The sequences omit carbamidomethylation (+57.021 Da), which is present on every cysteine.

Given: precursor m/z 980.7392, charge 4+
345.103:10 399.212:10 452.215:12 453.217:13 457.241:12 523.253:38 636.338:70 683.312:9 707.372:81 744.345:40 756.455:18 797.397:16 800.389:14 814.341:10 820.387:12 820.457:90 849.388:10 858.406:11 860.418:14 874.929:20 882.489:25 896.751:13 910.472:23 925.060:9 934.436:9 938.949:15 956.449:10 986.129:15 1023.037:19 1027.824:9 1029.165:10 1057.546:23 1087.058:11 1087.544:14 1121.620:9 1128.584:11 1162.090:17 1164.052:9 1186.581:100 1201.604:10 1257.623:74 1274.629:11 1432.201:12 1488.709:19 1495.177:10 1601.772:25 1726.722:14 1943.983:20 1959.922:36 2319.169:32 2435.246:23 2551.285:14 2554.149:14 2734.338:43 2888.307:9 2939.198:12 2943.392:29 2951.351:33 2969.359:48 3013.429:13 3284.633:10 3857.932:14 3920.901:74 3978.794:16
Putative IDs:
1) YGVKPHDIFEAN(+0.98)DLFENTNHTQVQSTLLALASM(+15.99)AK, probability 50%
2) YGVKPHDIFEANDLFENTN(+0.98)HTQVQSTLLALASM(+15.99)AK, probability 10%
3) YGVKPHDIFEANDLFEN(+0.98)TNHTQVQSTLLALASM(+15.99)AK, probability 10%
4) YGVKPHDIFEANDLFENTNHTQVQSTLLALASM(+15.99)AK selected as M+1, probability 5%
Annotation, assuming the first: {"1186.581": "b(10)", "820.457": "y(8)", "707.372": "y(7)", "1257.623": "b(11)", "636.338": "y(6)", "2969.359": "b(26)-H2O", "2734.338": "y(25)", "744.345": "b(13)++", "523.253": "y(5)", "1057.546": "b(9)", "910.472": "b(8)", "756.455": "y(8)-CH4SO", "797.397": "b(7)", "938.949": "b(16)++", "2554.149": "b(22)-H2O", "1432.201": "y(26)++", "457.241": "TQVQ internal", "452.215": "y(4)", "1087.058": "y(20)++", "1274.629": "y(23)++", "3284.633": "b(29)", "1121.620": "y(11)"}

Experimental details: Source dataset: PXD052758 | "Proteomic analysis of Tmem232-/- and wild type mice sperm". The sample originates from Mus musculus. Recorded for this sample: material: sperm from caudal epididymis; time: 8 weeks old; multiplexed genotypes: Tmem232 knockout and wild type. Proteolysis: trypsin. Data acquired on timsTOF Pro. These are deconvoluted peaks, so an ion of higher charge, the precursor included, can appear at its 1+ m/z.